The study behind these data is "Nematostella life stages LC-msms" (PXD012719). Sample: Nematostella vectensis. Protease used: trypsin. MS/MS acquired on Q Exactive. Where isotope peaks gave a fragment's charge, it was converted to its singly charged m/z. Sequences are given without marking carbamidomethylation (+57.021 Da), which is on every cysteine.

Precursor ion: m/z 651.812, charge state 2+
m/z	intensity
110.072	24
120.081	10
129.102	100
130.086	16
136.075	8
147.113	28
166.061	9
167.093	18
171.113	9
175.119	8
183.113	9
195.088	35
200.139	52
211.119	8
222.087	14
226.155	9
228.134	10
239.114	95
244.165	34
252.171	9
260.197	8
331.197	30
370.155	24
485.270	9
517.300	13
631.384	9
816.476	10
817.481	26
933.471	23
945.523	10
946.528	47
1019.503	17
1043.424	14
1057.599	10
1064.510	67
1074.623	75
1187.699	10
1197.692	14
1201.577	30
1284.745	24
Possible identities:
  THMEELCAAIK	0.99
Chemical formula: C54H91N15O18S2
Monoisotopic mass: 1301.6108 Da
Share of listed intensity explained: 45%
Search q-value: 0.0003
Observed mass: 1301.609 Da
Stretches of unproven order: E4-A9
Interpreted peaks:
110.072	24	immonium H
120.081	10	n/a
129.102	100	y1-H2O
130.086	16	y1-NH3
136.075	8	n/a
147.113	28	y1
166.061	9	n/a
167.093	18	n/a
171.113	9	n/a
175.119	8	n/a
183.113	9	n/a
195.088	35	n/a
200.139	52	n/a
211.119	8	a2
222.087	14	n/a
226.155	9	n/a
228.134	10	n/a
239.114	95	b2
244.165	34	n/a
252.171	9	n/a
260.197	8	y2
331.197	30	n/a
370.155	24	b3
485.270	9	n/a
517.300	13	n/a
631.384	9	n/a
816.476	10	n/a
817.481	26	n/a
933.471	23	y8
945.523	10	n/a
946.528	47	n/a
1019.503	17	n/a
1043.424	14	b9
1057.599	10	n/a
1064.510	67	y9
1074.623	75	n/a
1187.699	10	n/a
1197.692	14	n/a
1201.577	30	y10
1284.745	24	n/a